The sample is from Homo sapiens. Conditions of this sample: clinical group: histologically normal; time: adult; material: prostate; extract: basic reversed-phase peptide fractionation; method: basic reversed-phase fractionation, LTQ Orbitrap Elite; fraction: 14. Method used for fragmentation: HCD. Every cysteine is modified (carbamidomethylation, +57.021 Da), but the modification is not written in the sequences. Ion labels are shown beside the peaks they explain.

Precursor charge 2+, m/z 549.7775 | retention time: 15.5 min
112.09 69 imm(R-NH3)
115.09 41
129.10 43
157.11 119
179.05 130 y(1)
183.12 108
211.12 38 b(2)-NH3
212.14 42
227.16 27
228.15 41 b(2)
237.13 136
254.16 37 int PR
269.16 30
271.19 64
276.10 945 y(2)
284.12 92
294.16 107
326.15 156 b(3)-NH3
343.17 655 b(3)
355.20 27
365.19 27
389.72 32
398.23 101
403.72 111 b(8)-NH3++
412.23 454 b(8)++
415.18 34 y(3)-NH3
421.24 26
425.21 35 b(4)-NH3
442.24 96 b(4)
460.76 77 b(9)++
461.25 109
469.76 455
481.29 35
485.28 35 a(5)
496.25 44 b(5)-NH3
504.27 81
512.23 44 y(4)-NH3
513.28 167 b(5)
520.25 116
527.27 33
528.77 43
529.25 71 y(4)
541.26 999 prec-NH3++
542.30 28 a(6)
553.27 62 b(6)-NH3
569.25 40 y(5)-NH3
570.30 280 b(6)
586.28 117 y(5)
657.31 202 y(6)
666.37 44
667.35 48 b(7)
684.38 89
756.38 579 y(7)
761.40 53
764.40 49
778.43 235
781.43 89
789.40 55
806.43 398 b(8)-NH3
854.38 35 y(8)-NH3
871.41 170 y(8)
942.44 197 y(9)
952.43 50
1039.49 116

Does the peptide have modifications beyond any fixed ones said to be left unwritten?
The answer is no.

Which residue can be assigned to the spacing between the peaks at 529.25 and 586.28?
Peak-to-peak difference 57.03; matches glycine (G), residue mass 57.02.

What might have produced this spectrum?
RADVAGPRPC (99%)

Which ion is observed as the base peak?
At m/z 541.26 the ion is prec-NH3++, which denotes the whole peptide after loss of ammonia.

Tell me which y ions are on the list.
y1, y2, y4, y5, y6, y7, y8 and y9.

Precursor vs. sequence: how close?
Using the theoretical m/z of 549.7773, one obtains an error of +0.4 ppm.

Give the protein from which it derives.
Smoothelin (SMTN, P53814), residues 287 to 296.